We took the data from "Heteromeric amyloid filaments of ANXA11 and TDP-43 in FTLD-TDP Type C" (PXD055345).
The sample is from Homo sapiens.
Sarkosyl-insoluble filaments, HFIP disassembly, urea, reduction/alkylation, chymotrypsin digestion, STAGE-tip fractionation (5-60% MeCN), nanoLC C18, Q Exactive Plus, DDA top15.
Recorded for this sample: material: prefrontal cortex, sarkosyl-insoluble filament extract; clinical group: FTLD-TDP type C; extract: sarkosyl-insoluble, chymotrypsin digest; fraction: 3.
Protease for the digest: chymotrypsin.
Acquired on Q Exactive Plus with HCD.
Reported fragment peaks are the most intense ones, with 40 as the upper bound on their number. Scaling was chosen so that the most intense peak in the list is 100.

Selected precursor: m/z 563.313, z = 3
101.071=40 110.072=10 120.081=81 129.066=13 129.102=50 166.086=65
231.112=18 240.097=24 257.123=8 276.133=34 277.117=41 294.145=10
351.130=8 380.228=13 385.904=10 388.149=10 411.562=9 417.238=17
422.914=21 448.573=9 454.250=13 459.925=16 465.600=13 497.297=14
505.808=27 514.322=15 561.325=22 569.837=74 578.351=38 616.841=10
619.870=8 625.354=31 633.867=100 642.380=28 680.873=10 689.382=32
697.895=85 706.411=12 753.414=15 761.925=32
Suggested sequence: KGIKLREANQQQQF
Confidence in the match: strong, 90%
PTMs: none; Elemental formula: C73H122N24O22; Monoisotopic mass: 1686.9166 Da; Share of listed intensity explained: 66%; Cleavages seen: 5 of 13; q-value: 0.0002; Observed mass: 1686.917 Da
Fragment annotation: {"633.87": "b11^2+", "697.90": "b12^2+", "120.08": "imm. F", "569.84": "b10^2+", "166.09": "y1", "277.12": "y2-17", "101.07": "imm. Q", "276.13": "y2-18", "689.38": "b12-17^2+", "761.93": "b13^2+", "625.35": "b11-17^2+", "505.81": "b9^2+", "561.33": "b10-17^2+", "753.41": "b13-17^2+", "497.30": "b9-17^2+", "294.15": "y2", "257.12": "int QQ"}